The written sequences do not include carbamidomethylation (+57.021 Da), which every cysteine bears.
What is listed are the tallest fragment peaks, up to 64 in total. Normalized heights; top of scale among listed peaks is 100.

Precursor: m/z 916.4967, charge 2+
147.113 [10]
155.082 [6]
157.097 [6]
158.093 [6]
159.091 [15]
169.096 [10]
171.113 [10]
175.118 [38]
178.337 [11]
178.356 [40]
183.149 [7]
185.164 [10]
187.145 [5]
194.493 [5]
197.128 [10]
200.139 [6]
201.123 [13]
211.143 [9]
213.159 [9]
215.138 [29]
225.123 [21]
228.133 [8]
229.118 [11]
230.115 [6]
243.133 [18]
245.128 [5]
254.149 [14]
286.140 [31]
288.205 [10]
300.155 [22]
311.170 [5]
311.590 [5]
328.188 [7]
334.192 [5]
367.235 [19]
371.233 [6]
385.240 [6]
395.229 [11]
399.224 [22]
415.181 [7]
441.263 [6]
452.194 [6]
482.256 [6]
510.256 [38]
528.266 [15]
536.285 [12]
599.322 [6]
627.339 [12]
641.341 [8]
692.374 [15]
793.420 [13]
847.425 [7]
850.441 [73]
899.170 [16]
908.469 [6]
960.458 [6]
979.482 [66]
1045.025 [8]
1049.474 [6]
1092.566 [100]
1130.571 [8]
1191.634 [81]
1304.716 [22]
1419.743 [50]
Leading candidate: ELGIDIVIEGTGVFVDR (weak); alternatively ELGIDLVIEGTGVFVDR (weak)
I/L variants: identical fragment masses.
Precursor neutral mass: 1830.979 Da
What each peak is, taking the likeliest candidate: [(175.118, "y1"), (536.285, "y4"), (692.374, "y6"), (793.420, "y7"), (850.441, "y8"), (979.482, "y9"), (1092.566, "y10"), (1191.634, "y11"), (1304.716, "y12"), (1419.743, "y13"), (243.133, "b2"), (300.155, "b3"), (528.266, "b5"), (158.093, "y1-17"), (225.123, "b2-18"), (395.229, "b4-18"), (510.256, "b5-18"), (215.138, "a2"), (157.097, "GV internal"), (171.113, "LG internal"), (185.164, "IV-28 internal"), (201.123, "ID-28 internal"), (213.159, "IV internal"), (229.118, "ID internal"), (286.140, "GID internal"), (328.188, "DIV internal"), (399.224, "LGID internal")]

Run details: Source species: Arabidopsis thaliana. Conditions of this sample: material: whole seedlings; time: 11 days old. Enzyme: trypsin. Fragment spectra were generated by HCD and measured on Orbitrap Fusion Lumos.